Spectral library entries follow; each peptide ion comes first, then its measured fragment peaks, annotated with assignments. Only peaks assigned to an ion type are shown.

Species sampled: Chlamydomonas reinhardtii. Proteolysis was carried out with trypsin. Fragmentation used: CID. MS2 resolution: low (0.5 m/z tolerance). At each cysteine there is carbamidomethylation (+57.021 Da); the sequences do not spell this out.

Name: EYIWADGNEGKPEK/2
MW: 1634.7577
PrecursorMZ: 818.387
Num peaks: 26
265.07 11 a(2)
293.10 15 b(2)
373.17 45 y(3)
406.19 12 b(3)
558.29 14 y(5)
574.22 16 b(4)-H2O
592.24 10 b(4)
615.67 32 y(11)²⁺
663.34 15 b(5)
672.48 44 y(12)²⁺
753.73 12 y(13)²⁺
760.39 11 b(6)-H2O
778.29 17 b(6)
783.39 10 y(7)-H2O
801.42 47 y(7)
809.30 100 precursor-H2O²⁺
858.44 67 y(8)
859.43 32 y(8) 13C
973.47 46 y(9)
974.50 30 y(9) 13C
1044.54 70 y(10)
1045.53 37 y(10) 13C
1230.60 64 y(11)
1231.58 42 y(11) 13C
1263.59 22 b(11)
1264.64 13 b(11) 13C
Certainty: secure, 99%

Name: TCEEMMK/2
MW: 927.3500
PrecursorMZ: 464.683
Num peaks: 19
234.19 3 a(2)
262.15 19 b(2)
278.22 5 y(2)
409.28 8 y(3)
410.28 2 y(3) 13C
414.34 26 y(6)²⁺
455.74 31 precursor-H2O²⁺
520.16 5 b(4)
538.25 13 y(4)
539.27 4 y(4) 13C
633.20 2 b(5)-H2O
649.26 5 y(5)-H2O
651.23 4 b(5)
667.26 100 y(5)
668.17 32 y(5) 13C
764.19 3 b(6)-H2O
782.22 4 b(6)
827.25 12 y(6)
828.23 5 y(6) 13C
Certainty: secure, 99%

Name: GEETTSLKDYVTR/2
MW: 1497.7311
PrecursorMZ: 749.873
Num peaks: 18
538.30 82 y(4)
539.38 22 y(4) 13C
541.95 19 y(9)²⁺
592.49 48 y(10)²⁺
653.28 54 y(5)
654.31 23 y(5) 13C
656.97 75 y(11)²⁺
741.05 100 precursor-H2O²⁺
781.41 64 y(6)
782.39 35 y(6) 13C
894.58 40 y(7)
895.59 22 y(7) 13C
961.44 42 b(9)
962.43 26 b(9) 13C
981.54 57 y(8)
982.53 34 y(8) 13C
1082.58 32 y(9)
1083.55 19 y(9) 13C
Certainty: secure, 99%

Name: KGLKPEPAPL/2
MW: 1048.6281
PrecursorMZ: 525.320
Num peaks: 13
229.17 42 y(2)
397.26 8 y(4)
411.41 29 b(8)²⁺
427.33 12 b(4)
459.97 14 b(9)²⁺
516.01 44 precursor-H2O²⁺
623.30 11 y(6)
653.40 12 b(6)
804.42 8 b(8)-NH3
821.51 100 b(8)
822.48 40 b(8) 13C
921.53 20 y(9)
922.47 9 y(9) 13C
Certainty: secure, 98%